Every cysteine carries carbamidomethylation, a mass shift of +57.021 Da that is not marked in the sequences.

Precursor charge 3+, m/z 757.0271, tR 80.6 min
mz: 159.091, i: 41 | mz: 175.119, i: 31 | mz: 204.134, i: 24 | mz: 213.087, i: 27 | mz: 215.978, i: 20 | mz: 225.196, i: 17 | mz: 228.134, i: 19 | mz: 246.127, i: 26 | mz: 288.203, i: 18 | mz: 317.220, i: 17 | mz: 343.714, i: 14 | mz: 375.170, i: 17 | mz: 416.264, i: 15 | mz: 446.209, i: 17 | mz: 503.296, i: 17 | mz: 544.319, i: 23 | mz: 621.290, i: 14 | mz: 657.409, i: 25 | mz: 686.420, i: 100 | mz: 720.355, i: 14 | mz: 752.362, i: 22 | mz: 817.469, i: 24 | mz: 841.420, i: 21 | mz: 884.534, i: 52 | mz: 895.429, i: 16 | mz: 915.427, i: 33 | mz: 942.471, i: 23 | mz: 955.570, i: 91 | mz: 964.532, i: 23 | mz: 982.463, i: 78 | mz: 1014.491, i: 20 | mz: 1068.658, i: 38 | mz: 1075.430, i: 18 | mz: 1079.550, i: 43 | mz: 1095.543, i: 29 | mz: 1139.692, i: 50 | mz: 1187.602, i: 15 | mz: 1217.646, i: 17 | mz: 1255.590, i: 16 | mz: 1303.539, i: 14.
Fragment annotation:
  159.09 Imm-W
  204.13 y2
  317.22 y3
  503.30 y4
  752.36 b6
  895.43 y7
  915.43 b7
  982.46 y8
  1014.49 b8
  1095.54 y9
  1255.59 y10
Best hit: FFKDVDYVCISDNYWLGK, 99%
Chemical formula: C107H149N23O30S
Matched intensity: 28%
Bonds covered: 9 of 17
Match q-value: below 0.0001
Protein: Cytosolic non-specific dipeptidase (Cndp2, Q9D1A2)
Probably co-isolated: AGVM(ox)ALANLLQIQR (2+), giving y1 175.12, b3 228.13, b4 375.17, y3 416.26, b5 446.21, y4 544.32, y5 657.41, y7 884.53, y8 955.57, y9 1068.66, y10 1139.69

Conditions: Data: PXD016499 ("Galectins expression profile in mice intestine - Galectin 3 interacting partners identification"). Sample from Mus musculus. Sample details: strain: C57BL/6; material: jejunum enterocytes. Digestion of the proteins employed trypsin. Peptide fragmentation: HCD.